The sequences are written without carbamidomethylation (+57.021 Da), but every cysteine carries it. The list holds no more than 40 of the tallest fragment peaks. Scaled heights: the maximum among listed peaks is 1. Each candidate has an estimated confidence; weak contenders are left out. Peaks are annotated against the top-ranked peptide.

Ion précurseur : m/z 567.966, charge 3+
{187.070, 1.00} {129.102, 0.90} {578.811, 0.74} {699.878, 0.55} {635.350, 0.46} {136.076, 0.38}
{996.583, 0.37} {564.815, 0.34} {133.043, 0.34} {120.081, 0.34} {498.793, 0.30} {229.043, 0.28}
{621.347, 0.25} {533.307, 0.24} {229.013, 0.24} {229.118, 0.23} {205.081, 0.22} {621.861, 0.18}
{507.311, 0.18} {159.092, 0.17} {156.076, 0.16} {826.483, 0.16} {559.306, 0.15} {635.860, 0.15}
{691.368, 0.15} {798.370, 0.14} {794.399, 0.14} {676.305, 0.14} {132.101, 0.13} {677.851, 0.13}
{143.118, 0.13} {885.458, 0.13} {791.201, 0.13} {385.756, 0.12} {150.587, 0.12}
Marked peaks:
- 187.070: y2-H2O
- 578.811: b10++
- 699.878: b12++
- 635.350: b11++
- 996.583: b9
- 133.043: imm. C(cam)
- 498.793: b9++
- 229.118: EV internal
- 205.081: y2
- 826.483: b7
- 691.368: b12-NH3++
Call: KIREIADGLCLEVEG, 90%
Modifications: only the fixed ones
Chemical formula: C72H124N20O25S
Calculated mass: 1700.8767 Da
Explained intensity: 46%
Bonds covered: 6 of 14
Protein: Translationally-controlled tumor protein (TPT1, P13693)
Protein positions: 19-33
Measured neutral mass: 1700.876 Da
Order not shown by the fragments: K1-D7, G8-L9, E14-G15

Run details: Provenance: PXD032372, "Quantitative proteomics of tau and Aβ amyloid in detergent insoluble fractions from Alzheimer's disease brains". The analysed material came from Homo sapiens. Sample details: material: frontal cortex; clinical group: Alzheimer's disease. Proteolysis: Lys-N. The peptide ions were fragmented by HCD; the mass spectrometer was Orbitrap Eclipse.